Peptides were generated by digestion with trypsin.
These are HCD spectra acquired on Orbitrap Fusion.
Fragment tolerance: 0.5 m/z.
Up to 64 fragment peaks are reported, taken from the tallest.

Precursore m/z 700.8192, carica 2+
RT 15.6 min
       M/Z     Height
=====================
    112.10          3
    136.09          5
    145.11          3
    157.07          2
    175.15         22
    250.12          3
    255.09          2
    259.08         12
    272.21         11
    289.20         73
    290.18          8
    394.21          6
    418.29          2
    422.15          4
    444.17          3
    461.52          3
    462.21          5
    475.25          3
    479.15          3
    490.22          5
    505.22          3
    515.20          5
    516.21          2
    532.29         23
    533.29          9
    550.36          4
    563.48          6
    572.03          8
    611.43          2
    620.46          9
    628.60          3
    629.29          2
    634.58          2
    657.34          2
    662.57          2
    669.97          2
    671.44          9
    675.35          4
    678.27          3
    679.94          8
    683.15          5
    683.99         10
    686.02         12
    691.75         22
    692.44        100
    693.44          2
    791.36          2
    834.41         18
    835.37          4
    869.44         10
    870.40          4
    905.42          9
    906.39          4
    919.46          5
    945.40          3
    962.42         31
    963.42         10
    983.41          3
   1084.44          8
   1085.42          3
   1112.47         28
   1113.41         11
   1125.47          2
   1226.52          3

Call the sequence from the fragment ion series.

The precursor has m/z 700.8192 and charge 2+, which gives a neutral mass of 1399.624 Da.

y ladder, read from the C-terminal end, beginning with water plus a proton (19.018):
y1 175.15: +156.13 = R
y2 289.20: +114.05 = N
y3 418.29: +129.09 = E
y4 475.25: +56.96 = G
y5 532.29: +57.04 = G
The last y ion falls 868.34 short of MH+, which corresponds to an unresolved gap

Take a proton (1.007) as the start and read the b series from the N-terminus:
b2 145.11: +144.10 = perhaps G + S (order unknown)
b3 259.08: +113.97 = N
b4 422.15: +163.07 = Y
b5 479.15: +57.00 = G
b6 550.36: +71.21 = A
b8 869.44: +319.08 = perhaps R + Y (order unknown)
b? 983.41: +113.97 = maybe N, or G + G
b? 1112.47: +129.06 = E
b? 1226.52: +114.05 = N
MH+ less water exceeds the last b ion by 156.10, corresponding to R

That gives [144.10]NYGA[319.08]GGENR; these steps do not settle the rest.

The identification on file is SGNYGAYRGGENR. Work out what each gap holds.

SG accounts for the 144.10 gap (calc. 144.053).
YR accounts for the 319.08 gap (calc. 319.164).
Whole peptide: calculated 1399.623 Da, measured 1399.624.

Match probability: 99%
What each peak is:
136.09,imm. Y
145.11,b2
157.07,y1-H2O
175.15,y1
259.08,b3
272.21,y2-NH3
289.20,y2
394.21,a4
418.29,y3
422.15,b4
462.21,b5-NH3
475.25,y4
479.15,b5
490.22,y9++
515.20,y5-NH3
532.29,y5
533.29,y5 isotope
550.36,b6
657.34,y12++
671.44,y6-NH3
691.75,parent-H2O++
834.41,y7-NH3
835.37,y7-NH3 isotope
869.44,b8
870.40,b8 isotope
905.42,y8-NH3
906.39,y8-NH3 isotope
962.42,y9-NH3
963.42,y9-NH3 isotope
983.41,b10
1112.47,b11
1113.41,b11 isotope
1125.47,y10-NH3
1226.52,b12